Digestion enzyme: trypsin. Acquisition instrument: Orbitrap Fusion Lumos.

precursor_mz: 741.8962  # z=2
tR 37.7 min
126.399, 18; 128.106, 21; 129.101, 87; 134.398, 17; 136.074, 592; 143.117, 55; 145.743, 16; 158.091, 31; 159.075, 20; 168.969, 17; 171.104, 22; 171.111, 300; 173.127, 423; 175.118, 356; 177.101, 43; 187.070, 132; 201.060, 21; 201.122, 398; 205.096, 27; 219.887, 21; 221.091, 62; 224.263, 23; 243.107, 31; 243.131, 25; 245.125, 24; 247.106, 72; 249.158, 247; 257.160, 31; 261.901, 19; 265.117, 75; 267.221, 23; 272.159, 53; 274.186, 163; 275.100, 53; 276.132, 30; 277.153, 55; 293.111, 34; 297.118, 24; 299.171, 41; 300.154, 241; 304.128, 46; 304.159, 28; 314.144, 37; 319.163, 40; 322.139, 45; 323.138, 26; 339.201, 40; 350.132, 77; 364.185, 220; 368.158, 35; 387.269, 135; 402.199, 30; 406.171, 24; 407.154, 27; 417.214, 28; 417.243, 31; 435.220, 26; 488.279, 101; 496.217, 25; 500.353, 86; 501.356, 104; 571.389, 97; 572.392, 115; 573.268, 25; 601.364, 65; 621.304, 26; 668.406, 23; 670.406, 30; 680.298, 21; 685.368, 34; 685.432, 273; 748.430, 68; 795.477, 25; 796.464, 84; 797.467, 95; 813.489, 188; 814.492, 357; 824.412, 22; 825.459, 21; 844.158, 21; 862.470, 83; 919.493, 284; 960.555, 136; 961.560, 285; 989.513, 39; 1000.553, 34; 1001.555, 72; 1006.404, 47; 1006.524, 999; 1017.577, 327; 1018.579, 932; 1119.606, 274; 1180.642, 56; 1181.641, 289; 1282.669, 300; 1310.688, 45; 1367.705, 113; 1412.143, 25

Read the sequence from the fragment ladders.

Since the precursor at m/z 741.8962 has charge 2+, its neutral mass is 1481.778 Da.

We read the y series from the C-terminus, starting from water plus a proton (19.018):
y1 175.118: +156.100 = R
y2 304.159: +129.041 = E
y3 417.243: +113.084 = L/I
y4 488.279: +71.036 = A
y5 601.364: +113.085 = L/I
y6 748.430: +147.066 = F
y7 862.470: +114.040 = N
y8 919.493: +57.023 = G
y9 1006.524: +87.031 = S
y10 1119.606: +113.082 = L/I
y11 1282.669: +163.063 = Y
From the last y ion to the intact peptide (MH+): 200.12 = a gap that fits L/I + S, or T + V (order open)

b ladder, read from the N-terminal end, beginning with a proton (1.007):
b2 201.122: +200.115 = a gap that fits L/I + S, or T + V (order open)
b3 364.185: +163.063 = Y

Together the steps give (200.115 Da)YLSGNFLALER, with each open stretch written as its mass. L stands for leucine or isoleucine, which have the same mass.

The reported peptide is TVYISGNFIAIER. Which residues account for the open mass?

200.115: TV, 200.116 by calculation
Calculated mass 1481.788 Da; observed 1481.778 Da.

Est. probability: 0.99
Peak assignments:
mz,ion
136.074,immonium Y
158.091,y1-NH3
173.127,a2
175.118,y1
201.122,b2
304.159,y2
364.185,b3
406.171,internal SGNF
417.243,y3
488.279,y4
601.364,y5
748.430,y6
862.470,y7
919.493,y8
1006.524,y9
1119.606,y10
1282.669,y11
Probably co-isolated: LGEYGFQNALIVR/2 at m/z 740.40, with b2 171.111, y2 274.186, b3 300.154, y3 387.269, y4 500.353, y5 571.389, y6 685.432, y7 813.489, y8 960.555, y9 1017.577, y10 1180.642